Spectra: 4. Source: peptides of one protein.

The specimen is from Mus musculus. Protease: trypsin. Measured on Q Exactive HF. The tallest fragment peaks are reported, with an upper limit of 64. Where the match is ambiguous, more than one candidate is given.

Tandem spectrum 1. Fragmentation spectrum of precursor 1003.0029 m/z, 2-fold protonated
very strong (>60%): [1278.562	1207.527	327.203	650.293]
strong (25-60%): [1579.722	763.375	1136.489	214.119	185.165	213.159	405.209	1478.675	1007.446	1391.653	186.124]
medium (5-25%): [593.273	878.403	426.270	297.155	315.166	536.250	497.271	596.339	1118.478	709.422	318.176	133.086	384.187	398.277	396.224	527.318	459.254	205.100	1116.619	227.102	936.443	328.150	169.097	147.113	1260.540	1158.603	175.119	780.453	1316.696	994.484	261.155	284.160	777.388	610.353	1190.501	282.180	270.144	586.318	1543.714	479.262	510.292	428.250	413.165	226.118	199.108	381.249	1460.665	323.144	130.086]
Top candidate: IVNVTSLAAEEDLGGMSGNK
Chance of being right: 99%
Peaks accounted for: y1-NH3 (130.086), y1 (147.113), a2 (185.165), int. VN-CO (186.124), b2 (213.159), int. VN (214.119), y2 (261.155), int. NVT-H2O (297.155), int. NVT (315.166), y3 (318.176), b3 (327.203), a4 (398.277), y4 (405.209), b4 (426.270), b5-NH3 (510.292), b5 (527.318), y5 (536.250), y6 (593.273), b6-H2O (596.339), y7 (650.293), b7-H2O (709.422), y8 (763.375), b8-H2O (780.453), y9 (878.403), precursor-NH3++ (994.484), y10 (1007.446), y11-H2O (1118.478), y11 (1136.489), y12-NH3 (1190.501), y12 (1207.527), y13 (1278.562), y14 (1391.653), y15-H2O (1460.665), y15 (1478.675), y16 (1579.722)

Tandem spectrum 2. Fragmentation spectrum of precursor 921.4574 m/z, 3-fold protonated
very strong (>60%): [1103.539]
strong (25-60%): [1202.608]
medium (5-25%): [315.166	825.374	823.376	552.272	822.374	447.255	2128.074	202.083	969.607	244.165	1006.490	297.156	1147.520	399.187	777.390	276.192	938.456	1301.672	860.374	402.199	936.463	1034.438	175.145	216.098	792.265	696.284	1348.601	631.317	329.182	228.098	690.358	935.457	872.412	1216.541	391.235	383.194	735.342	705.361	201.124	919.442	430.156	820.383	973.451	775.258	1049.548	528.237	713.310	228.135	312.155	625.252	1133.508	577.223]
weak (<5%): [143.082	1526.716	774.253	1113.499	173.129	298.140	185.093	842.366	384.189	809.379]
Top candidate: NSLSSTSDNQVTNLVVPSVDENAFPK
Chance of being right: 99%
Peaks accounted for: int. SL-CO (173.129), int. PS (185.093), int. SL (201.124), b2 (202.083), int. TN (216.098), int. QV (228.135), y2 (244.165), b3-H2O (297.156), b3-NH3 (298.140), b3 (315.166), int. QVT (329.182), b4-H2O (384.189), y3 (391.235), int. PSVD (399.187), b4 (402.199), int. DENA (430.156), y10++ (552.272), y6 (705.361), y7 (820.383), y8 (919.442), y9 (1006.490), b10 (1034.438), y10 (1103.539), b11 (1133.508), y11 (1202.608), b12-H2O (1216.541), y12 (1301.672), b13 (1348.601)

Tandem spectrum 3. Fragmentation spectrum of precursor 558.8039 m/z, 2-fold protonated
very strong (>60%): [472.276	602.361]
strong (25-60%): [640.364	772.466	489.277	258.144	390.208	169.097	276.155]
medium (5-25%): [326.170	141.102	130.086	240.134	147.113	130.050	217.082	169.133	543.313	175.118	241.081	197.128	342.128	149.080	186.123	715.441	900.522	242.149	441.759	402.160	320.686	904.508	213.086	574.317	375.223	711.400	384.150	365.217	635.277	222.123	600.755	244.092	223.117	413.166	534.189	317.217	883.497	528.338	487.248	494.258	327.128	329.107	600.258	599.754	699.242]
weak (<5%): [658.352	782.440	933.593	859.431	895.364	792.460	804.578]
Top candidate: TDQGILVTNR
Chance of being right: 99%
Peaks accounted for: y1 (175.118), b2 (217.082), b3-H2O (327.128), b4-H2O (384.150), y3 (390.208), b4 (402.160), y8-H2O++ (441.759), y4 (489.277), y5 (602.361), y6 (715.441), y7 (772.466), y8-NH3 (883.497), y8 (900.522)

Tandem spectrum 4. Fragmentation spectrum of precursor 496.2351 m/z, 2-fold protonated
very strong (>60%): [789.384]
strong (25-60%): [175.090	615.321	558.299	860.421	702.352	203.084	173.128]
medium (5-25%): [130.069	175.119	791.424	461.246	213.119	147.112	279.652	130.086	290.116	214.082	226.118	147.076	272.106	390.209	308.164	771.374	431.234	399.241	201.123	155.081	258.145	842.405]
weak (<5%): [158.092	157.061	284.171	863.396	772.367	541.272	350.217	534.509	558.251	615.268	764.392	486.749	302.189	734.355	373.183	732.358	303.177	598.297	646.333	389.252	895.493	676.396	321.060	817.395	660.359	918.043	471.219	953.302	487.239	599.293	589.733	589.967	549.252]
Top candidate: MASSGPATNR
Chance of being right: 99%
Peaks accounted for: int. GP (155.081), y1-NH3 (158.092), a2 (175.090), y1 (175.119), b2 (203.084), int. GPA (226.118), b3-H2O (272.106), y5++ (279.652), b3 (290.116), y6++ (308.164), y3-NH3 (373.183), y3 (390.209), y4 (461.246), y5-NH3 (541.272), y5 (558.299), y6-NH3 (598.297), y6 (615.321), y7 (702.352), y8-H2O (771.374), y8 (789.384), y9-H2O (842.405), y9 (860.421)

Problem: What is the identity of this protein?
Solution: MAX gene-associated protein (Mga, A2AWL7).